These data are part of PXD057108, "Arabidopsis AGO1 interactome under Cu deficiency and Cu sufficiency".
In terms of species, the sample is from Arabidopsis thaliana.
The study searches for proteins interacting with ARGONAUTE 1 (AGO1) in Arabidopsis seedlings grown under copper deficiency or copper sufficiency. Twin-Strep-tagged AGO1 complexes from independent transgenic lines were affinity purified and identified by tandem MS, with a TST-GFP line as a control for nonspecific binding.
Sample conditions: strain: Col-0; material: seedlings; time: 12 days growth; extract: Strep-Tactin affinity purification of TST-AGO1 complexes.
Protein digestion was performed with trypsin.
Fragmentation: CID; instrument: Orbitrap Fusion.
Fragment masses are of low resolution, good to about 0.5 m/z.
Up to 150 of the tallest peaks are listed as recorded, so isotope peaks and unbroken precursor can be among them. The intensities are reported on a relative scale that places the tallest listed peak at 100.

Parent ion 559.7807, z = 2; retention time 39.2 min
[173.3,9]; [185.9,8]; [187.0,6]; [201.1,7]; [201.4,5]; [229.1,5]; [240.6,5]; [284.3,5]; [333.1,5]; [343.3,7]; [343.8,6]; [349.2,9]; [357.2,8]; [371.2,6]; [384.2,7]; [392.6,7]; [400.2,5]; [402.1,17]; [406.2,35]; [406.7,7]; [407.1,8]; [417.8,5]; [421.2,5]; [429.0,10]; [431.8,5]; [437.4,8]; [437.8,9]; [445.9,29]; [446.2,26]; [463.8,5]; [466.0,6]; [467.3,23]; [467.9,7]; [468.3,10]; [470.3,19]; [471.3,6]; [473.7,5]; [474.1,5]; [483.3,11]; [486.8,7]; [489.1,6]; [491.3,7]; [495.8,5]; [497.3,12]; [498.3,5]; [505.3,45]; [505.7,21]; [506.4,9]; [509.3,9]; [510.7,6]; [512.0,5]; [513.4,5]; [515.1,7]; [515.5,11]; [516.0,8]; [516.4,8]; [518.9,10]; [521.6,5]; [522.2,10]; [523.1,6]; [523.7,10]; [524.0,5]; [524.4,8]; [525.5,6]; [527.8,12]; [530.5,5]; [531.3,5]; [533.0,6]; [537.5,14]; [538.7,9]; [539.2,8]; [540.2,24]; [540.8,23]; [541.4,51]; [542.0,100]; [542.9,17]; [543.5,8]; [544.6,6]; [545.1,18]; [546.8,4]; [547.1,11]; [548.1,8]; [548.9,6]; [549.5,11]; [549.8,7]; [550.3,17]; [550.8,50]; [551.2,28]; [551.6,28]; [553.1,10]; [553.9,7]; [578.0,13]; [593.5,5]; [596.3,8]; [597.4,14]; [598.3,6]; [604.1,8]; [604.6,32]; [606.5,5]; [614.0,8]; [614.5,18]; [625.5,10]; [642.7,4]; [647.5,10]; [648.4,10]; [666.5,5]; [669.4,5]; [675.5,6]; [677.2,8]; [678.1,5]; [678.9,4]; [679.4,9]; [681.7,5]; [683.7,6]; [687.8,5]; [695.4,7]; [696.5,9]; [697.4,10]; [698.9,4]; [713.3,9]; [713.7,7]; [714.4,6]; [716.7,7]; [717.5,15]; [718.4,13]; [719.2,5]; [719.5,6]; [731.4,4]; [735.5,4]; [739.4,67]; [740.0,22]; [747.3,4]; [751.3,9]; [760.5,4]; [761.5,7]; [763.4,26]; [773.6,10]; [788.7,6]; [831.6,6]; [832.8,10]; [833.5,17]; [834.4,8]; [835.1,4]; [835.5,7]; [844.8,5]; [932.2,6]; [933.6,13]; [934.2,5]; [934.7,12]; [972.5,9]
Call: DGNDLVVMQK 99%
Modifications: none; Formula: C46H79N13O17S; Theoretical neutral mass: 1117.5438 Da; Share of listed intensity explained: 19%; Backbone bonds with an ion: 6 of 9; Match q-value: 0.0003; Observed mass: 1117.547 Da; Order not shown by the fragments: D1-G2, N3-D4, M8-Q9
Peak identities: 173.3 b2 | 384.2 b4-18 | 402.1 b4 | 406.2 y3 | 497.3 b5-18 | 505.3 y4 | 515.5 b5 | 550.8 precursor-18^2 | 596.3 b6-18 | 597.4 b6-17 | 598.3 b6-17+i | 604.6 y5 | 614.5 b6 | 695.4 b7-18 | 696.5 b7-17 | 713.3 b7 | 717.5 y6 | 972.5 b9